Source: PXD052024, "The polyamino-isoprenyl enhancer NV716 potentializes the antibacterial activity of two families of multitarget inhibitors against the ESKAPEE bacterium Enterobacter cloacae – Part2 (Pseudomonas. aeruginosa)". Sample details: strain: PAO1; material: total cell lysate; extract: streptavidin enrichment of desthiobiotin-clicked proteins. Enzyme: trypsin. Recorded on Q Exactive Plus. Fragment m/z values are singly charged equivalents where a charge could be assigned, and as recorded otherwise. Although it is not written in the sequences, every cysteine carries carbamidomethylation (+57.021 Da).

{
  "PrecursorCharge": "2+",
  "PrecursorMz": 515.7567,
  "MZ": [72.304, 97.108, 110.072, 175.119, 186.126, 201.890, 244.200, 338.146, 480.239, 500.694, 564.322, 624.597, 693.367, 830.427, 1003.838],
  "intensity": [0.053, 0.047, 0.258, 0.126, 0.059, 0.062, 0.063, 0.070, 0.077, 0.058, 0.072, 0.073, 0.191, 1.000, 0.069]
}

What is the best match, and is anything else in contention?
AEHENFKR
Match probability: 99%
Other contenders: none found

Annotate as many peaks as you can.
- 830.43: y_6
- 110.07: immonium H
- 693.37: y_5
- 175.12: y_1
- 480.24: y_7^2
- 564.32: y_4
- 338.15: b_3

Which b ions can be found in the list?
b3.